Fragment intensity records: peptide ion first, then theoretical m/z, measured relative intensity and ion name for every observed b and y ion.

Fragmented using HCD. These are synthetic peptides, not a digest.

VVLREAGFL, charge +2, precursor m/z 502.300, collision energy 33
199.144 33 b2
312.228 4 b3
692.373 42 y6
805.457 100 y7
904.525 9 y8

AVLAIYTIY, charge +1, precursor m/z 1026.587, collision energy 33
171.113 9 b2
284.197 58 b3
295.165 6 y2
355.234 100 b4
468.318 29 b5
631.381 4 b6
732.429 4 b7

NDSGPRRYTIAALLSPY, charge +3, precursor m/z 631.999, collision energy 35
182.081 4 y1
279.134 100 y2
366.166 9 y3
616.313 3 b11++
651.831 19 b12++
708.373 37 b13++
764.915 28 b14++
808.431 41 b15++